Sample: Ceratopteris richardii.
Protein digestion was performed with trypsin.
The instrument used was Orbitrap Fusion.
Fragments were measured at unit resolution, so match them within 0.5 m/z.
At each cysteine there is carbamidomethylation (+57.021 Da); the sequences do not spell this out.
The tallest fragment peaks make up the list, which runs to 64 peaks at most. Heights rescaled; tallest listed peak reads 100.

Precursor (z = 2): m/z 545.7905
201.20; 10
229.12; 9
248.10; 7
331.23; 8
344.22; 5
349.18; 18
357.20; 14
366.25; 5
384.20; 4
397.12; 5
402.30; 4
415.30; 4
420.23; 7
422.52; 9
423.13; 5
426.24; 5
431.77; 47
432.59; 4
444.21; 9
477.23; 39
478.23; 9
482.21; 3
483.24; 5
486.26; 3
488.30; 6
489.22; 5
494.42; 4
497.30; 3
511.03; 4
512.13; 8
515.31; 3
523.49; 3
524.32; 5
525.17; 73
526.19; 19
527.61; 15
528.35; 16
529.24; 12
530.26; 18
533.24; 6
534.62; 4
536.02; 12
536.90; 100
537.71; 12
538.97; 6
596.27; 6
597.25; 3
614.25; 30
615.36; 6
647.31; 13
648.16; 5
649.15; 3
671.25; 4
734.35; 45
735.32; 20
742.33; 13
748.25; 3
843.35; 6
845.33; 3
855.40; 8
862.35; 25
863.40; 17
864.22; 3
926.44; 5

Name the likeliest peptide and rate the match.
DLQSVAGATTK
Confidence: firm
Other contenders: nothing close

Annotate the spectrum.
248.10 -> y2 | 349.18 -> y3 | 420.23 -> y4 | 477.23 -> y5 | 647.31 -> y7 | 734.35 -> y8 | 862.35 -> y9 | 431.77 -> y9 2+ | 488.30 -> y10 2+ | 229.12 -> b2 | 357.20 -> b3 | 444.21 -> b4 | 614.25 -> b6 | 671.25 -> b7 | 742.33 -> b8 | 843.35 -> b9 | 331.23 -> y3-H2O | 530.26 -> y6-H2O | 845.33 -> y9-NH3 | 426.24 -> b4-H2O | 525.17 -> b5-H2O | 596.27 -> b6-H2O | 926.44 -> b10-H2O | 201.20 -> a2 | 536.90 -> prec-H2O 2+ | 478.23 -> y5 isotope | 615.36 -> b6 isotope | 648.16 -> y7 isotope | 735.32 -> y8 isotope | 863.40 -> y9 isotope